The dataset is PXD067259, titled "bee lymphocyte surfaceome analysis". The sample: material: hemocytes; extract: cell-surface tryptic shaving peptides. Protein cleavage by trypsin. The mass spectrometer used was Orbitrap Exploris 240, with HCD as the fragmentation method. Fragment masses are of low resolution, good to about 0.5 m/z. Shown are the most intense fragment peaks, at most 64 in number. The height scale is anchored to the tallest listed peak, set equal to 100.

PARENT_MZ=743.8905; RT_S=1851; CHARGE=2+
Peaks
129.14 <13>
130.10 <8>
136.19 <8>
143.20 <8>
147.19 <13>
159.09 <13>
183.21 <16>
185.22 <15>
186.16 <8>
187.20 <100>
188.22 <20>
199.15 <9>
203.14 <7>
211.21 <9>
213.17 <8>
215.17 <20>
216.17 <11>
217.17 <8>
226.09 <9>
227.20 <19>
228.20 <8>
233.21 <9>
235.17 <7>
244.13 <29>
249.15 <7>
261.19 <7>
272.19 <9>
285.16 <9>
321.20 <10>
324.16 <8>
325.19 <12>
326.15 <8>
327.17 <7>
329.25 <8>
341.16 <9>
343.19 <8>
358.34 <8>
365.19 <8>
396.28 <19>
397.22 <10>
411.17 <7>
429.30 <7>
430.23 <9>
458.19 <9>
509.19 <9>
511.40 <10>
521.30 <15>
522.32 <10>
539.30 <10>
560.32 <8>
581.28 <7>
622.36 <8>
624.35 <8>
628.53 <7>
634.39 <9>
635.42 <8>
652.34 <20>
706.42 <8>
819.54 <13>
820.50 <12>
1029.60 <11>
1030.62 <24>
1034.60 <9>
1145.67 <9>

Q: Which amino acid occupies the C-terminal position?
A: K, that is, lysine.

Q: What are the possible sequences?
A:
1) TIQDPINAIAESSK, secure

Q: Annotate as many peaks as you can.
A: 147.19 is y1, 321.20 is y3, 521.30 is y5, 634.39 is y6, 819.54 is y8, 1029.60 is y10, 215.17 is b2, 343.19 is b3, 458.19 is b4, 129.14 is y1-H2O, 325.19 is b3-H2O, 187.20 is a2, 430.23 is a4

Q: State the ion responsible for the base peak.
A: m/z 187.20 corresponds to a2, i.e. the first 2 residues (TI), charge 1+, minus CO.

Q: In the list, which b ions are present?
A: b2, b3 and b4.